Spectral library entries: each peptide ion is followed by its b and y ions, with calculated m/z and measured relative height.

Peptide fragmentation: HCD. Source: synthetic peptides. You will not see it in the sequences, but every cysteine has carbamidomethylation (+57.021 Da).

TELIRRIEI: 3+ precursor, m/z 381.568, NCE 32
(132.102 70) [y1] | (231.098 80) [b2] | (261.145 10) [y2] | (343.719 120) [y5++] | (400.261 999) [y6++] | (441.780 60) [b7++]
(456.803 789) [y7++] | (506.301 20) [b8++] | (521.324 949) [y8++] | (530.330 60) [y4] | (686.431 20) [y5] | (799.515 10) [y6]

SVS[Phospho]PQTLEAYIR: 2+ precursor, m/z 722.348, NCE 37
(175.119 180) [y1] | (187.108 70) [b2] | (288.203 50) [y2] | (354.106 60) [b3] | (451.266 80) [y3] | (522.303 280) [y4]
(545.798 90) [y9++] | (651.346 320) [y5] | (764.430 350) [y6] | (865.478 999) [y7] | (993.536 300) [y8] | (1090.589 280) [y9]

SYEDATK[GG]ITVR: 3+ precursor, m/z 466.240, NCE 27
(175.119 210) [y1] | (251.103 350) [b2] | (274.187 150) [y2] | (365.732 160) [y5++] | (375.235 949) [y3] | (380.145 50) [b3]
(416.256 200) [y6++] | (451.775 180) [y7++] | (488.319 999) [y4] | (495.172 70) [b4] | (509.288 100) [y8++] | (566.209 30) [b5]
(573.809 220) [y9++] | (655.341 70) [y10++] | (667.257 30) [b6] | (730.457 290) [y5] | (831.505 170) [y6] | (902.542 110) [y7]
(909.395 50) [b7] | (1017.569 80) [y8]

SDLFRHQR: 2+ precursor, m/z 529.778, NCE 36
(175.119 330) [y1] | (203.066 100) [b2] | (298.672 20) [y4++] | (303.178 110) [y2] | (316.150 100) [b3] | (372.207 50) [y5++]
(428.749 999) [y6++] | (440.236 280) [y3] | (442.722 40) [b7++] | (463.219 10) [b4] | (486.262 30) [y7++] | (619.320 120) [b5]
(756.379 90) [b6] | (884.437 80) [b7]

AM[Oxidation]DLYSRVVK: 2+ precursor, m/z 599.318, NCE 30
(147.113 430) [y1] | (219.080 310) [b2] | (246.181 150) [y2] | (334.107 619) [b3] | (345.250 30) [y3] | (427.197 170) [b7++]
(432.769 120) [y7++] | (447.191 90) [b4] | (476.731 200) [b8++] | (490.282 170) [y8++] | (501.351 60) [y4] | (526.266 30) [b9++]
(563.800 280) [y9++] | (588.383 400) [y5] | (751.446 839) [y6] | (853.387 90) [b7] | (864.530 370) [y7] | (952.456 270) [b8]
(979.557 999) [y8] | (1051.524 330) [b9]

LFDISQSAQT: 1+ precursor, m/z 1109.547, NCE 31
(248.124 80) [y2] | (261.160 150) [b2] | (376.187 999) [b3] | (489.271 90) [b4] | (534.252 60) [y5] | (576.303 120) [b5]
(621.284 50) [y6] | (704.361 60) [b6] | (791.393 90) [b7] | (862.430 60) [b8]

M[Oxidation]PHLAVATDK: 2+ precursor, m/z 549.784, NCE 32
(147.113 190) [y1] | (245.095 60) [b2] | (262.140 160) [y2] | (363.187 110) [y3] | (382.154 60) [b3] | (427.740 999) [y8++]
(434.225 100) [y4] | (476.267 90) [y9++] | (533.293 70) [y5] | (566.276 40) [b5] | (604.330 290) [y6] | (665.344 50) [b6]
(717.414 250) [y7] | (736.381 40) [b7] | (837.429 10) [b8] | (854.473 170) [y8] | (951.526 40) [y9] | (952.456 20) [b9]

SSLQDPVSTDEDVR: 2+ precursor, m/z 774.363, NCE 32
(175.071 50) [b2] | (175.119 50) [y1] | (274.187 310) [y2] | (288.155 50) [b3] | (389.214 30) [y3] | (416.214 40) [b4]
(509.246 70) [y9++] | (518.257 90) [y4] | (531.241 70) [b5] | (633.284 50) [y5] | (727.362 20) [b7] | (734.332 80) [y6]
(821.364 260) [y7] | (920.432 70) [y8] | (1017.485 999) [y9] | (1132.512 290) [y10] | (1260.570 50) [y11]

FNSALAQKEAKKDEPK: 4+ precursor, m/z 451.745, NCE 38
(147.113 300) [y1] | (244.166 999) [y2] | (262.119 130) [b2] | (308.669 20) [y5++] | (349.151 30) [b3] | (372.716 10) [y6++]
(408.235 50) [y7++] | (420.188 20) [b4] | (424.570 30) [y11+++] | (462.265 50) [y12+++] | (472.756 20) [y8++] | (488.235 150) [y4]
(536.803 130) [y9++] | (600.833 50) [y10++] | (616.330 180) [y5] | (636.351 280) [y11++] | (692.893 110) [y12++] | (728.412 70) [y13++]
(744.425 80) [y6] | (771.928 30) [y14++] | (815.462 150) [y7] | (829.431 80) [b15++] | (944.505 150) [y8] | (1072.600 90) [y9]

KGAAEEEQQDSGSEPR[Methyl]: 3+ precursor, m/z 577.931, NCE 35
(186.124 10) [b2] | (189.135 100) [y1] | (257.161 60) [b3] | (286.187 999) [y2] | (323.661 10) [y6++] | (328.198 200) [b4]
(358.167 40) [b7++] | (415.230 110) [y3] | (422.196 30) [b8++] | (457.241 280) [b5] | (486.225 20) [b9++] | (502.262 250) [y4]
(559.283 639) [y5] | (586.283 430) [b6] | (646.315 809) [y6] | (715.326 480) [b7] | (761.342 669) [y7] | (843.384 290) [b8]
(889.401 180) [y8] | (971.443 30) [b9] | (1086.470 30) [b10]

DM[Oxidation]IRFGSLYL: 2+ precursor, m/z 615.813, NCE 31
(132.102 190) [y1] | (263.070 130) [b2] | (295.165 350) [y2] | (376.154 30) [b3] | (412.192 40) [b7++] | (468.734 30) [b8++]
(532.255 50) [b4] | (823.377 220) [b7] | (855.472 130) [y7] | (936.461 999) [b8] | (968.556 100) [y8] | (1099.524 230) [b9]

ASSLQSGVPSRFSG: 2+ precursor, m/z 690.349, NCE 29
(159.076 30) [b2] | (246.108 70) [b3] | (359.193 60) [b4] | (466.241 20) [y4] | (487.251 50) [b5] | (511.257 10) [y10++]
(553.273 30) [y5] | (567.799 10) [y11++] | (574.283 20) [b6] | (631.305 20) [b7] | (650.326 999) [y6] | (652.833 10) [b13++]
(730.373 50) [b8] | (749.394 80) [y7] | (806.416 270) [y8] | (893.448 500) [y9] | (1021.506 250) [y10] | (1134.590 30) [y11]
(1221.622 20) [y12]

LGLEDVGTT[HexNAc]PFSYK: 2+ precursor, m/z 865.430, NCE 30
(147.113 40) [y1] | (171.113 170) [b2] | (284.197 210) [b3] | (310.176 80) [y2] | (397.208 120) [y3] | (413.239 150) [b4]
(528.266 220) [b5] | (544.277 30) [y4] | (627.335 100) [b6] | (641.329 999) [y5] | (684.356 30) [b7] | (785.404 30) [b8]
(945.456 10) [y6] | (1046.504 40) [y7] | (1103.526 280) [y8] | (1202.594 60) [y9] | (1317.621 80) [y10] | (1446.663 30) [y11]

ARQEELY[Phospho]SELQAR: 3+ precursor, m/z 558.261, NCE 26
(175.119 90) [y1] | (228.146 30) [b2] | (244.153 70) [y4++] | (246.156 240) [y2] | (307.648 100) [b5++] | (352.190 100) [y6++]
(356.204 60) [b3] | (364.190 50) [b6++] | (374.215 509) [y3] | (473.705 50) [y7++] | (485.247 140) [b4] | (485.705 390) [b7++]
(487.299 859) [y4] | (529.221 110) [b8++] | (530.247 270) [y8++] | (593.742 60) [b9++] | (614.289 719) [b5] | (616.341 320) [y5]
(650.284 20) [b10++] | (703.373 999) [y6] | (714.314 10) [b11++] | (727.373 759) [b6] | (946.403 450) [y7] | (970.403 250) [b7]
(1057.435 50) [b8] | (1059.487 50) [y8] | (1186.478 150) [b9] | (1299.562 30) [b10]